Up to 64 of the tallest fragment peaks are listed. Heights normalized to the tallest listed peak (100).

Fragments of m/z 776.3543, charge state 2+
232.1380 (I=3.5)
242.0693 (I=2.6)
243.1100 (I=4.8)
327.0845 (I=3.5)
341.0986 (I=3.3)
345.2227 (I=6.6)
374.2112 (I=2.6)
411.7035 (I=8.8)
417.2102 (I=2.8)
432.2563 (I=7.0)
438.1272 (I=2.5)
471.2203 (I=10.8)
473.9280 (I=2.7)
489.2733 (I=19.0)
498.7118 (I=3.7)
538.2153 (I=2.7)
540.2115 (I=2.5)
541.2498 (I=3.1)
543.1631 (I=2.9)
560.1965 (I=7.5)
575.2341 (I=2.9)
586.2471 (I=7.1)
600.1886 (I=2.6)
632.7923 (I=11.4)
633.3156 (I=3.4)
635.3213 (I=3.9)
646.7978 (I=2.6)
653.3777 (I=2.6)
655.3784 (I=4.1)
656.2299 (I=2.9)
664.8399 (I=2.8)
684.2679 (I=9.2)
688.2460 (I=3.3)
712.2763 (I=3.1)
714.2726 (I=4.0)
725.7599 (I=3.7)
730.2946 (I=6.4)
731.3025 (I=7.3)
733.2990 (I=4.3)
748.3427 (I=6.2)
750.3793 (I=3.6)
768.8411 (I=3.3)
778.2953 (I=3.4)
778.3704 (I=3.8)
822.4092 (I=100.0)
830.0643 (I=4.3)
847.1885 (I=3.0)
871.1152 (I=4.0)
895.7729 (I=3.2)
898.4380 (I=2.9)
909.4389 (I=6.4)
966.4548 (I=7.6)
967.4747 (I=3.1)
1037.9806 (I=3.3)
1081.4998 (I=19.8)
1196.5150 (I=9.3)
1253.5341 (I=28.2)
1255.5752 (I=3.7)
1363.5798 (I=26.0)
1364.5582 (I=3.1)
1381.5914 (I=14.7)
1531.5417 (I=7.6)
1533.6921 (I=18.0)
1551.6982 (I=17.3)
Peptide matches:
1. GLQGDDGSP[+15.9949]GYGSIGR | leaning
Precursor neutral mass: 1550.694 Da
Peak assignments:
- 232.14: y2
- 345.22: y3
- 411.70: y8++
- 432.26: y4
- 471.22: b5
- 489.27: y5
- 541.25: y11++
- 586.25: b6
- 635.32: y6-NH3
- 712.28: b8-H2O
- 730.29: b8
- 822.41: y8
- 909.44: y9
- 966.45: y10
- 1081.50: y11
- 1196.52: y12
- 1253.53: y13
- 1363.58: y14-H2O
- 1364.56: y14-NH3
- 1381.59: y14
- 1551.70: p

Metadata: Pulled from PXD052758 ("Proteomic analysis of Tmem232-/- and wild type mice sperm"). Species sampled: Mus musculus. Sample details: material: sperm from caudal epididymis; time: 8 weeks old; multiplexed genotypes: Tmem232 knockout and wild type. Digestion protease: trypsin. Run on timsTOF Pro. The software merged each recognised isotope cluster into one peak at charge 1.